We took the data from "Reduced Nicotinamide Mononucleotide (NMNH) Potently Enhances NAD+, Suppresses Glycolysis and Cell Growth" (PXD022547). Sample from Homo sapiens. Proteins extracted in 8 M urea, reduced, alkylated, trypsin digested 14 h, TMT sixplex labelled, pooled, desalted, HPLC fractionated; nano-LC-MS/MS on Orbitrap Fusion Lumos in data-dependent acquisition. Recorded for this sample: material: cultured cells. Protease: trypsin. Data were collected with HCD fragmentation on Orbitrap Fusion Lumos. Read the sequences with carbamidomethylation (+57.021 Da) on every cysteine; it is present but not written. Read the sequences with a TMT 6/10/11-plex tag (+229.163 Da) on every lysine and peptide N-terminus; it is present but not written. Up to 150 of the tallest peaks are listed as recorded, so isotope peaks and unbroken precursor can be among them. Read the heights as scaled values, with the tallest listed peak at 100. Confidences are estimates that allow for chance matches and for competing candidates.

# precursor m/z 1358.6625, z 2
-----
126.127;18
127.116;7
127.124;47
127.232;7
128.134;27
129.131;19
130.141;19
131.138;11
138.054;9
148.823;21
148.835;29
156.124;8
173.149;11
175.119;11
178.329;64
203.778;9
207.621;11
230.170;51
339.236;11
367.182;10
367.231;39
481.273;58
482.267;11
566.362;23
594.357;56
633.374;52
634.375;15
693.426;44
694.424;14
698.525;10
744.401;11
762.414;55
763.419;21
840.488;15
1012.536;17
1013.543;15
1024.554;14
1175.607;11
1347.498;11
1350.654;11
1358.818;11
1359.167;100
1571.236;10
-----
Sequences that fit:
- HNIVFGDYTWTEFDEPFLTR - firm, 99%
Mods: only the fixed ones | Molecular formula: C125[13C]4H179N28[15N]O36 | Calculated monoisotopic mass: 2715.3172 Da | Mass error: -2.5 ppm | Bonds covered: 10 of 19 | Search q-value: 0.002 | From protein: Pachytene checkpoint protein 2 homolog (TRIP13, Q15645) | Protein positions: 49-68 | Observed mass: 2715.310 Da
Annotation:
m/z 175.119: y1 +R
m/z 633.374: y5
m/z 762.414: y6 +E
m/z 367.231: b1 +H
m/z 481.273: b2 +N
m/z 594.357: b3 +I
m/z 693.426: b4 +V
m/z 840.488: b5 +F
m/z 1012.536: b7 +GD
m/z 1175.607: b8 +Y
m/z 744.401: y6-H2O
m/z 339.236: a1
m/z 566.362: a3
m/z 230.170: tag ion
m/z 126.127: reporter ion
m/z 127.124: reporter ion
m/z 128.134: reporter ion
m/z 129.131: reporter ion
m/z 130.141: reporter ion
m/z 131.138: reporter ion
m/z 634.375: y5 isotope
m/z 694.424: b4 isotope
m/z 763.419: y6 isotope
m/z 1013.543: b7 isotope